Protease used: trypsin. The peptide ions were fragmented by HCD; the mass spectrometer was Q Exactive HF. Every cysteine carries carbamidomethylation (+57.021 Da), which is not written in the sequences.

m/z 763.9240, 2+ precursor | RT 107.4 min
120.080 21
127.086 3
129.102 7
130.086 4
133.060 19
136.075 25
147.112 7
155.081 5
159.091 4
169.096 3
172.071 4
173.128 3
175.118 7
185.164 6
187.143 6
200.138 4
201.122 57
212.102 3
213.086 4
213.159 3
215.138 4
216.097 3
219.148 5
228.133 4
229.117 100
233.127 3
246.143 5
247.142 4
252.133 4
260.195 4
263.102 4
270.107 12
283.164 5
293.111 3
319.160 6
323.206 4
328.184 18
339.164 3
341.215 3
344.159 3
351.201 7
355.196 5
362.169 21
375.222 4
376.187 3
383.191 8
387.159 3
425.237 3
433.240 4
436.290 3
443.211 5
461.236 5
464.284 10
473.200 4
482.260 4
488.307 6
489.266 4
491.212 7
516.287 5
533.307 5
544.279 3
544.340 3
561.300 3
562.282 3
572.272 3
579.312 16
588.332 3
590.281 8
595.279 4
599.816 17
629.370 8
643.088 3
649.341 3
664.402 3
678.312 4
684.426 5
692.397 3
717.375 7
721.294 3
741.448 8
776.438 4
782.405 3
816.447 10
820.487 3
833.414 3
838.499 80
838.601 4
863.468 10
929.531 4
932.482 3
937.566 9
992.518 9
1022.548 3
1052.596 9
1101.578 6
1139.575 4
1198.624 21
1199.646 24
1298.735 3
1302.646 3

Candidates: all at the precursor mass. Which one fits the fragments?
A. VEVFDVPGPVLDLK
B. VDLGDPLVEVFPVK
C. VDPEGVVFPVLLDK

Answer: A, VEVFDVPGPVLDLK. Matched b and y fragment ions: 13 for A, 3 for B and 4 for C.

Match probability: 99%
What each peak is: 229.12 = b2; 838.50 = y8; 201.12 = a2; 120.08 = imm F; 362.17 = internal-VFD; 328.18 = b3; 579.31 = internal-PGPVLD; 464.28 = internal-PGPVL; 937.57 = y9; 1052.60 = y10; 741.45 = y7; 590.28 = b5; 351.20 = internal-VPGP; 147.11 = y1; 129.10 = y1-18; 491.21 = internal-EVFD; 488.31 = y4; 185.16 = internal-VL-28; 684.43 = y6; 461.24 = internal-VFDV; 155.08 = internal-PG; 219.15 = internal-VF-28; 263.10 = internal-FD; 252.13 = internal-PGP; 375.22 = y3; 260.20 = y2; 130.09 = y1-17; 247.14 = internal-VF; 425.24 = internal-PVLD; 572.27 = b5-18; 127.09 = internal-PG-28; 820.49 = y8-18; 213.16 = internal-VL; 562.28 = a5; 376.19 = internal-EVF; 1298.74 = y12